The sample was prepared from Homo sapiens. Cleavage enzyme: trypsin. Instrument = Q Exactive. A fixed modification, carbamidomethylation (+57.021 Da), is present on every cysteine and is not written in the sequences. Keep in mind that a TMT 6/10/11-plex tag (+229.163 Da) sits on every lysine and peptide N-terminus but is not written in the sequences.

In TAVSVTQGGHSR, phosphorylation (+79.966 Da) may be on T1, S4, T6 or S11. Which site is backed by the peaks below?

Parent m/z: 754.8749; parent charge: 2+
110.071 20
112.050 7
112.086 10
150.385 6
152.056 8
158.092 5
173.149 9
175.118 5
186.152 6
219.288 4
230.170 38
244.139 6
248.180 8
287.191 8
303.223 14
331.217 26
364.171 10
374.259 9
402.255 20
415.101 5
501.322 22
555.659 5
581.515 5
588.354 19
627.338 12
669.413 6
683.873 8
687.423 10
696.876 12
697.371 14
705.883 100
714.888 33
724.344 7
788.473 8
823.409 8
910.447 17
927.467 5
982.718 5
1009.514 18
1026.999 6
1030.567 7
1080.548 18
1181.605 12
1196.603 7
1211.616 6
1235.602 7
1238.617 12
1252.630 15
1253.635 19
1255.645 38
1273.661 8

The site is S11: TAVSVTQGGHS[Phospho]R. The site that agrees with b6 at 788.473 and b9 at 1030.567 is S11 and not T6. Putting the modification on S11 matches b4 at 588.354, b5 at 687.423 and b6 at 788.473; putting it on S4 does not. Putting the modification on S11 matches b1 at 331.217, b2 at 402.255 and b3 at 501.322; putting it on T1 does not.

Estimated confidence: 0.99
Fragment matches: imm(H) = 110.071, imm(R-17) = 112.086, y1-17 = 158.092, y1 = 175.118, whole tag = 230.170, y2-98 = 244.139, a1 = 303.223, b1 = 331.217, a2 = 374.259, b2 = 402.255, b3 = 501.322, b4 = 588.354, b5-18 = 669.413, b5 = 687.423, prec-98^2 = 705.883, y7-98 = 724.344, b6 = 788.473, y8-98 = 823.409, y9-98 = 910.447, y10-98 = 1009.514, b9 = 1030.567, y11-98 = 1080.548